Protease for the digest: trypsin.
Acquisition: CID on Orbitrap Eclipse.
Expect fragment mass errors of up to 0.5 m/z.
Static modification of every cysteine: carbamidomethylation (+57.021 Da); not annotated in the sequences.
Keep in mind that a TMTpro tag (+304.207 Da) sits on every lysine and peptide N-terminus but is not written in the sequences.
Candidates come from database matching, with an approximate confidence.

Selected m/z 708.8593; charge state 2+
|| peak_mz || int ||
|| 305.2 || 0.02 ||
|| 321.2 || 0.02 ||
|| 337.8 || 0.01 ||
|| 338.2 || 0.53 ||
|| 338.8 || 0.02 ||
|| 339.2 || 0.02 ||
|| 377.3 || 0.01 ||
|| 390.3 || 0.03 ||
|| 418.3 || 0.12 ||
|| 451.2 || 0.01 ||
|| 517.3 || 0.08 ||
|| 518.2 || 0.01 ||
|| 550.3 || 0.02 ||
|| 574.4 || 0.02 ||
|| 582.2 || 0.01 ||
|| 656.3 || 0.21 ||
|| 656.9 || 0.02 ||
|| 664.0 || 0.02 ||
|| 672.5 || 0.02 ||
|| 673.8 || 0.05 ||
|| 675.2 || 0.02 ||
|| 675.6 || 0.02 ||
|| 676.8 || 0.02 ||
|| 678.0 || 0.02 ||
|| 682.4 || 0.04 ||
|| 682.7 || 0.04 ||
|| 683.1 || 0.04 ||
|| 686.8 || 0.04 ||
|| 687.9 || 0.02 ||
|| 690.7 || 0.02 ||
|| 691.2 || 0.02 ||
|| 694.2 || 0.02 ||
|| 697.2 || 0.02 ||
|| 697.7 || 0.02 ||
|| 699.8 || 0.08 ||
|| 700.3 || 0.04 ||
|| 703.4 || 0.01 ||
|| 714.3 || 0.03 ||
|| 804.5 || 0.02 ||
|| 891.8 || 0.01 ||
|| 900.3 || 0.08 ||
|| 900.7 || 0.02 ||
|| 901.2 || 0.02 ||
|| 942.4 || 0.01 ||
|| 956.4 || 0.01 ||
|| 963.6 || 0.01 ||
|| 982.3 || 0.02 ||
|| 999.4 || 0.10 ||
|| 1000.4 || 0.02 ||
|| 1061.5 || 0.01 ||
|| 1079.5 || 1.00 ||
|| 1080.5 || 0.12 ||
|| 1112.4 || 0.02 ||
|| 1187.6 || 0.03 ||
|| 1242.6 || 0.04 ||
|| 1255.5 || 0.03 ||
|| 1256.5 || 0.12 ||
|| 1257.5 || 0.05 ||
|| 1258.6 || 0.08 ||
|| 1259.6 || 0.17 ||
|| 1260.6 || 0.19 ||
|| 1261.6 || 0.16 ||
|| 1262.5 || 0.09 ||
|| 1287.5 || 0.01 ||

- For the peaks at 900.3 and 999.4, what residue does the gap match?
  The gap amounts to 99.1; the matching residue is valine (V) at residue mass 99.1.

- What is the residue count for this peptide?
  The peptide has 9 residues.

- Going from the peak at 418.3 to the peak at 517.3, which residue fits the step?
  Here the gap is 99.0, a match for valine (V) with its residue mass of 99.1.

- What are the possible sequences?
  LVGETCDYR
Confidence in the match: almost certain

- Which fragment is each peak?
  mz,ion
321.2,y2-NH3
338.2,y2
390.3,a1
418.3,b1
517.3,b2
518.2,b2 iso1
697.2,y5-NH3
699.8,parent-H2O++
703.4,b4
714.3,y5
804.5,b5
900.3,y7
999.4,y8
1000.4,y8 iso1
1079.5,b7
1080.5,b7 iso1
1242.6,b8

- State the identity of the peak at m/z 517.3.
  The peak at m/z 517.3 is assigned to b2, which represents the first 2 residues (LV), charge 1+.

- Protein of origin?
  23S rRNA (Guanosine-2'-O-)-methyltransferase rlmB (KY5_3729c, A0A291QB86), residues 278 to 286.

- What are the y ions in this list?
  y2, y5, y7 and y8.